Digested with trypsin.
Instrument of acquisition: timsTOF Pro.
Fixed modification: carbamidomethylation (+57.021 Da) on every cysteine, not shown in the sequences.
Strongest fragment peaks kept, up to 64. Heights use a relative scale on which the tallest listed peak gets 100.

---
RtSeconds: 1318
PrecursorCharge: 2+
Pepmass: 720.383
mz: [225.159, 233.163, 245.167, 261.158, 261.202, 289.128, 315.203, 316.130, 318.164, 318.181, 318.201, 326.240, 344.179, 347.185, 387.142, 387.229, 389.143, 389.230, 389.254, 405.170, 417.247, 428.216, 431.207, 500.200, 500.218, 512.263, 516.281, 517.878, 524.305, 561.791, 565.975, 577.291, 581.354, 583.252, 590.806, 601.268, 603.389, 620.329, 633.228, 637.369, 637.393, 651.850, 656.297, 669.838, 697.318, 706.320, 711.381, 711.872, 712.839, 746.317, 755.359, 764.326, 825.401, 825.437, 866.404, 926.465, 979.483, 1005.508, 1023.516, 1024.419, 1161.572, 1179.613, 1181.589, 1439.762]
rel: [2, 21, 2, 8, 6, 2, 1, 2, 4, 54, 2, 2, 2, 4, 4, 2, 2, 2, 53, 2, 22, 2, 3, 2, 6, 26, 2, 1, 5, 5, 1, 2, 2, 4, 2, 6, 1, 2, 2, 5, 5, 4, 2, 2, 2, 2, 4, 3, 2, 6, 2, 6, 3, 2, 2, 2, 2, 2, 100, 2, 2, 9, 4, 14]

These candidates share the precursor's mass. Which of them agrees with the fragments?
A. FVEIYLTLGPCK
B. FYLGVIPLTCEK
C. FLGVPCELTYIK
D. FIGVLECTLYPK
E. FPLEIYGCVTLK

Choice C, FLGVPCELTYIK.

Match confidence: near certain
Fragment assignments:
y4 524.305
y5 637.393
y7 926.465
y8 1023.516
y8 2+ 512.263
y9 2+ 561.791
y10 1179.613
b2 261.158
b3 318.181
b4 417.247
y8-H2O 1005.508
a2 233.163
a4 389.254
parent-H2O 2+ 711.381
parent-NH3 2+ 711.872
parent 1439.762
internal ELT 344.179
internal PCEL 500.218
internal PCELT 601.268
internal PCELTY 764.326